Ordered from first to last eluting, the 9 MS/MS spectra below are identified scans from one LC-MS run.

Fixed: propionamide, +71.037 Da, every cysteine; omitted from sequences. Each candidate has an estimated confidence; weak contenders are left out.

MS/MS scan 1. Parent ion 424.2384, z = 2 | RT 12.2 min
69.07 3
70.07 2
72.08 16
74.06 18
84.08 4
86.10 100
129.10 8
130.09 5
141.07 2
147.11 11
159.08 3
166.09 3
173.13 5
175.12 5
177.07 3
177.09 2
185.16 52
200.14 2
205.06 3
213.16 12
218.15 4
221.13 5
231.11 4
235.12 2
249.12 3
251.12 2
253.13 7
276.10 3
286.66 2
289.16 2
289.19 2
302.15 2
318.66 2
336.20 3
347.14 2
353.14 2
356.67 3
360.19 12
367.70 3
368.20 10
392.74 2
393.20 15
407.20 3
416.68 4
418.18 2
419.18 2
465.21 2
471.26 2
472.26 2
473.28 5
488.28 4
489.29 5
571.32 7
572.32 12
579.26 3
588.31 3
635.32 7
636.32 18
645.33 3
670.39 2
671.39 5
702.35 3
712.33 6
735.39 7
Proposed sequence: IVM[Oxidation]QAAAK [0.99]
Mods: oxidation on M3
Theoretical neutral mass: 846.4633 Da
What each peak is: [(86.10, "immonium L/I"), (185.16, "a2"), (72.08, "immonium V"), (213.16, "b2"), (360.19, "b3"), (147.11, "y1"), (129.10, "y1-H2O"), (571.32, "y6-CH4SO"), (635.32, "y6"), (130.09, "y1-NH3"), (488.28, "y5"), (84.08, "immonium K-NH3"), (218.15, "y2"), (276.10, "internal M[Oxidation]Q"), (367.70, "y7++"), (289.19, "y3"), (347.14, "internal M[Oxidation]QA"), (670.39, "y7-CH4SO"), (418.18, "internal M[Oxidation]QAA"), (200.14, "y2-H2O")]
Probably co-isolated: M[Oxidation]GGDIANR, 2+, precursor 425.20. Ions: y1 175.12, b2 205.06, y2 289.16, y4 473.28, y5 588.31, y6 645.33, y7 702.35

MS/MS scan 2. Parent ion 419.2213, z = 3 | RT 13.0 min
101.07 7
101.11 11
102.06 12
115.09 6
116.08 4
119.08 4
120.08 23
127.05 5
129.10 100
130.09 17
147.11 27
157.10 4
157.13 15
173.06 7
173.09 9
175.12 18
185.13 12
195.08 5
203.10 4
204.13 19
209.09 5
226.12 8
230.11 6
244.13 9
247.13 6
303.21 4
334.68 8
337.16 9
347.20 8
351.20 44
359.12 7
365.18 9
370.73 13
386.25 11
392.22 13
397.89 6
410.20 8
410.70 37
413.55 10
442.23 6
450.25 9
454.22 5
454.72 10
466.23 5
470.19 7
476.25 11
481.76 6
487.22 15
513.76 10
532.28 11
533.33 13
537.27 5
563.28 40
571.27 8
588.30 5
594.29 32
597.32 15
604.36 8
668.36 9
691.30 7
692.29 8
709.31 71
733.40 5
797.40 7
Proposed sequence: KTTQEAFM[Oxidation]KR [0.99]
Mods: oxidation on M8
Theoretical neutral mass: 1254.6391 Da
What each peak is: [(120.08, "immonium F"), (175.12, "y1"), (597.32, "y4"), (102.06, "immonium E"), (386.25, "y3-CH4SO"), (101.11, "a1"), (513.76, "y8++"), (454.72, "y7-NH3++"), (413.55, "p-NH3+++"), (668.36, "y5"), (450.25, "y3"), (334.68, "y5++"), (571.27, "b5-NH3"), (604.36, "y5-CH4SO"), (101.07, "immonium Q"), (797.40, "y6"), (397.89, "p-CH4SO+++"), (481.76, "y8-CH4SO++"), (442.23, "b4-NH3"), (588.30, "b5"), (733.40, "y6-CH4SO"), (454.22, "y7-H2O++"), (303.21, "y2"), (157.10, "b3-H2O++")]
Probably co-isolated: KDGADFGK, 2+, precursor 419.21. Ions: y1 147.11, y2 204.13, b2 244.13, y3 351.20, y4 466.23, b5 487.22, y5 537.27, y6 594.29, b7 691.30, y7 709.31

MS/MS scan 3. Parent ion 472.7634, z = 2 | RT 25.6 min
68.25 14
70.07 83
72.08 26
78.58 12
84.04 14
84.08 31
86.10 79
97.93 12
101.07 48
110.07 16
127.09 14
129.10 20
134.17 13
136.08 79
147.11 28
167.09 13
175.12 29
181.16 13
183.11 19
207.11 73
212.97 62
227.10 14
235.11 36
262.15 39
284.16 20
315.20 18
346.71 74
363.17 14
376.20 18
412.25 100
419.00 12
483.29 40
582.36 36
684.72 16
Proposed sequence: YAQVAPPAK [0.99]
Mods: none
Theoretical neutral mass: 943.5127 Da
What each peak is: [(412.25, "y4"), (70.07, "immonium P"), (136.08, "immonium Y"), (207.11, "a2"), (101.07, "immonium Q"), (483.29, "y5"), (235.11, "b2"), (582.36, "y6"), (84.08, "immonium K-NH3"), (147.11, "y1"), (72.08, "immonium V"), (129.10, "y1-H2O"), (315.20, "y3"), (84.04, "immonium Q-NH3"), (363.17, "b3")]

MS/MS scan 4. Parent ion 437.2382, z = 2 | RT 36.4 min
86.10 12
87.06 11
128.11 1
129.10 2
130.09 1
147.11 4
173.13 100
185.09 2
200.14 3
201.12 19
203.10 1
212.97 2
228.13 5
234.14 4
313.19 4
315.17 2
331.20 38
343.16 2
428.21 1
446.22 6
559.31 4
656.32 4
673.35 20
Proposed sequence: SLNLDPSK [0.99]
Mods: none
Theoretical neutral mass: 872.4603 Da
What each peak is: [(173.13, "a2"), (331.20, "y3"), (673.35, "y6"), (201.12, "b2"), (86.10, "immonium L/I"), (87.06, "immonium N"), (446.22, "y4"), (228.13, "internal LN"), (147.11, "y1"), (656.32, "y6-NH3"), (559.31, "y5"), (234.14, "y2"), (313.19, "y3-H2O"), (200.14, "internal LN-CO"), (343.16, "internal NLD"), (315.17, "b3"), (129.10, "y1-H2O"), (185.09, "internal PS"), (428.21, "y4-H2O"), (130.09, "y1-NH3")]

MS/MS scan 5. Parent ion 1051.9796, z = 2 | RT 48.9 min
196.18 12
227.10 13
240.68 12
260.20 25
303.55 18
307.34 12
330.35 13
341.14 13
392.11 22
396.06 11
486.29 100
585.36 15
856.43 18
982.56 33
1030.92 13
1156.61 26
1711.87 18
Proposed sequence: M[Oxidation]EDPDQGSASSPASAAVPELK [0.90]
Mods: oxidation on M1
Theoretical neutral mass: 2101.9474 Da
What each peak is: [(486.29, "y4"), (982.56, "y10"), (1156.61, "y12"), (260.20, "y2"), (392.11, "b3"), (856.43, "y18++"), (1711.87, "y18"), (585.36, "y5"), (227.10, "internal PE")]

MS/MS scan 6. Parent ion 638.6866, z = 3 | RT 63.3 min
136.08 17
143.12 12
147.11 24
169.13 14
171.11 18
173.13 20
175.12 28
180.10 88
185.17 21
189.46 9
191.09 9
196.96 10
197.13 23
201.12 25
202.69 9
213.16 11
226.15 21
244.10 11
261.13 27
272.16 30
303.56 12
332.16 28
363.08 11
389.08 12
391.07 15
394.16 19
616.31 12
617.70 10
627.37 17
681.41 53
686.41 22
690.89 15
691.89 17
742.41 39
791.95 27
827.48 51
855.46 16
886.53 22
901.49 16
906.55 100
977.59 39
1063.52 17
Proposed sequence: LM[Oxidation]AVTEYIAPKPVVNPR [0.99]
Mods: oxidation on M2
Theoretical neutral mass: 1913.0445 Da
What each peak is: [(906.55, "y8"), (681.41, "y6"), (827.48, "y15++"), (977.59, "y9"), (742.41, "y13++"), (175.12, "y1"), (332.16, "b3"), (791.95, "y14++"), (261.13, "b2"), (201.12, "internal VT"), (197.13, "b2-CH4SO"), (226.15, "internal PK"), (173.13, "internal VT-CO"), (394.16, "internal TEY"), (171.11, "internal AV"), (136.08, "immonium Y"), (627.37, "y11++"), (691.89, "y12++"), (143.12, "internal AV-CO")]

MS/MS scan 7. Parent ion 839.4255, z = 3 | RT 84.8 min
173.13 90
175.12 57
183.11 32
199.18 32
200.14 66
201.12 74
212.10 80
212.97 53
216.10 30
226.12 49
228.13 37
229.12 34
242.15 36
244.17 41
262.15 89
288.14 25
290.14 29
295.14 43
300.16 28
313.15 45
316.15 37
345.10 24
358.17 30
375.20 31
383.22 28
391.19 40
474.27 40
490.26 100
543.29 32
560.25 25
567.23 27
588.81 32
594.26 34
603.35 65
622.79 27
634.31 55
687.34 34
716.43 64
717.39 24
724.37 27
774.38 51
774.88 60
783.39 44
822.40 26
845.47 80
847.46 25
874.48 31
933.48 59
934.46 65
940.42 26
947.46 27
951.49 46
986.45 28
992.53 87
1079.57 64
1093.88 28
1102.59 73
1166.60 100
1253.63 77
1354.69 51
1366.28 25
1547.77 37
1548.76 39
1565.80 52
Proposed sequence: QVFVSYNLPNTSSSFELLVESR [0.99]
Mods: none
Theoretical neutral mass: 2515.2595 Da
What each peak is: [(490.26, "y4"), (1166.60, "y10"), (262.15, "y2"), (992.53, "y8"), (212.10, "internal PN"), (845.47, "y7"), (1253.63, "y11"), (201.12, "internal VE-CO"), (200.14, "a2"), (603.35, "y5"), (934.46, "b8-NH3"), (716.43, "y6"), (1079.57, "y9"), (774.88, "y14-NH3++"), (933.48, "b8-H2O"), (175.12, "y1"), (1565.80, "y14"), (1354.69, "y12"), (774.38, "y14-H2O++"), (951.49, "b8"), (313.15, "internal PNT"), (783.39, "y14++"), (295.14, "internal PNT-H2O"), (391.19, "y3"), (474.27, "b4"), (1548.76, "y14-NH3"), (316.15, "internal VES"), (228.13, "b2"), (1547.77, "y14-H2O"), (229.12, "internal VE"), (543.29, "b5-H2O"), (375.20, "b3"), (216.10, "internal NT"), (358.17, "b3-NH3"), (724.37, "b6")]

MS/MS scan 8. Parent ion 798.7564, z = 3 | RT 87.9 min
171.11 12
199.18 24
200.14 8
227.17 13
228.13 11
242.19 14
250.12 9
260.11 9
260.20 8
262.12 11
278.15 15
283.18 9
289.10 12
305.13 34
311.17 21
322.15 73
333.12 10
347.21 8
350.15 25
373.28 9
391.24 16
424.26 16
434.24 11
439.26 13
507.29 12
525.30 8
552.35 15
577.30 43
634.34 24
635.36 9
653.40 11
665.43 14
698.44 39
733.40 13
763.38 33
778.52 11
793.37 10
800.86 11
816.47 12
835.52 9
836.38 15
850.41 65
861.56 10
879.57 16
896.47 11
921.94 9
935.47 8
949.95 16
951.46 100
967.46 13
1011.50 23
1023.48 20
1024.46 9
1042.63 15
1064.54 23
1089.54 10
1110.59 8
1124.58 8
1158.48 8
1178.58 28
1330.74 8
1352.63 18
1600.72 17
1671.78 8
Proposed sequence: LLKPGGVLTYCNLTSWGELMK [0.99]
Mods: only the fixed ones
Theoretical neutral mass: 2393.2487 Da
What each peak is: [(951.46, "y8"), (850.41, "y7"), (577.30, "y5"), (763.38, "y6"), (1178.58, "y10"), (199.18, "a2"), (1064.54, "y9"), (1011.50, "y18-H2O++"), (311.17, "internal PGGV"), (1352.63, "y11"), (879.57, "b9"), (424.26, "internal PGGVL"), (391.24, "y3"), (278.15, "y2"), (1042.63, "b10"), (665.43, "b7"), (242.19, "internal LK"), (227.17, "b2"), (289.10, "internal CN"), (778.52, "b8"), (228.13, "internal NL"), (861.56, "b9-H2O"), (283.18, "internal KPG"), (200.14, "internal NL-CO"), (1124.58, "b20++"), (1330.74, "b12")]

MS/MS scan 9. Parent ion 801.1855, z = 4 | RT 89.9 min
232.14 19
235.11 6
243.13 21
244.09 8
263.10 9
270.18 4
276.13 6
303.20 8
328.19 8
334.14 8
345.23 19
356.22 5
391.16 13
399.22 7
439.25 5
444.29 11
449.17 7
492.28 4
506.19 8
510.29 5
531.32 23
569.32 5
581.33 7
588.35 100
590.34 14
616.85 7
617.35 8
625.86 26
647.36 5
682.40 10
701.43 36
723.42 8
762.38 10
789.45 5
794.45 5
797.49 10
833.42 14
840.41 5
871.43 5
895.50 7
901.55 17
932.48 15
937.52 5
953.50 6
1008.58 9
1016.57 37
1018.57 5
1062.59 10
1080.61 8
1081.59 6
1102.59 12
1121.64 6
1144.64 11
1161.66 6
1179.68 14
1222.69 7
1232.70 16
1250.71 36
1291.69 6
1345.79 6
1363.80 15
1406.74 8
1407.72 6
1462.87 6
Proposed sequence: ELLTAIRPDAVALVDAFDFQDVTLGSVLGR [0.99]
Mods: none
Theoretical neutral mass: 3200.7081 Da
What each peak is: [(588.35, "y6"), (1016.57, "y10"), (1250.71, "b12"), (701.43, "y7"), (625.86, "b12++"), (531.32, "y5"), (243.13, "b2"), (232.14, "y2"), (345.23, "y3"), (901.55, "y9"), (1232.70, "b12-H2O"), (1363.80, "b13"), (590.34, "b11++"), (1179.68, "b11"), (391.16, "internal DFQ"), (444.29, "y4"), (1144.64, "y11"), (682.40, "b13++"), (797.49, "b7"), (1062.59, "b10-H2O"), (263.10, "internal FD"), (1406.74, "y13"), (723.42, "b14-NH3++"), (1080.61, "b10"), (244.09, "internal QD"), (334.14, "internal DAF"), (617.35, "b12-NH3++"), (506.19, "internal DFQD"), (328.19, "internal LVD"), (616.85, "b12-H2O++"), (581.33, "b11-H2O++"), (399.22, "internal ALVD"), (449.17, "internal DAFD"), (1291.69, "y12"), (1161.66, "b11-H2O"), (1462.87, "b14"), (276.13, "internal FQ"), (1345.79, "b13-H2O"), (235.11, "internal FD-CO"), (439.25, "b4-H2O"), (356.22, "b3"), (510.29, "b5-H2O"), (789.45, "b15++"), (270.18, "internal VLG")]

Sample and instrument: The sample was prepared from Bos taurus. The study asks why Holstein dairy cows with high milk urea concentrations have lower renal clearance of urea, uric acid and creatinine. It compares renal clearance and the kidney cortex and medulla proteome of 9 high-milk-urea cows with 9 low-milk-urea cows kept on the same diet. The peptides result from digestion with trypsin. Acquisition was done on Q Exactive HF.